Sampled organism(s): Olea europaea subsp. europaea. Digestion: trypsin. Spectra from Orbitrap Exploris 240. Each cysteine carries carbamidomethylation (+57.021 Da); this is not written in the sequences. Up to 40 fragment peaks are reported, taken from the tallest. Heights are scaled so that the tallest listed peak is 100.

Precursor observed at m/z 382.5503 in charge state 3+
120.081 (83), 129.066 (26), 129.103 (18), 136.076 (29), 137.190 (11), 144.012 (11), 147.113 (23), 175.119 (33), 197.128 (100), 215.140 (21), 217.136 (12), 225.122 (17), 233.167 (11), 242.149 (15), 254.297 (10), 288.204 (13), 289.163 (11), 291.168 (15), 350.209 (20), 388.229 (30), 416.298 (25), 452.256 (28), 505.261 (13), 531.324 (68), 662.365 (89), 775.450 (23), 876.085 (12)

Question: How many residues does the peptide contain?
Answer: It contains 10 residues.

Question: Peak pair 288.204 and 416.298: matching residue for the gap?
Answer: Gap of 128.094 observed, consistent with residue mass 128.095 for lysine (K).

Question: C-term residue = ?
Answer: Arginine, written R.

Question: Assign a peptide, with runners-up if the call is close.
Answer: ELGALMDKIR (0.99)

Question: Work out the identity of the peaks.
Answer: 129.066: internal GA, 175.119: y1, 215.140: a2, 225.122: b2-H2O, 242.149: internal LGA, 288.204: y2, 388.229: y6++, 416.298: y3, 452.256: y8++, 531.324: y4, 662.365: y5, 775.450: y6

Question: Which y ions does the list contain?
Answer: y1, y2, y3, y4, y5, y6 and y8.

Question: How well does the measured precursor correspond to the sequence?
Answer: Calculation gives m/z 382.5498, hence an error of +1.4 ppm.

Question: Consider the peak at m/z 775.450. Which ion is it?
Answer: That's y6 at m/z 775.450, in other words the last 6 residues (LMDKIR), charge 1+.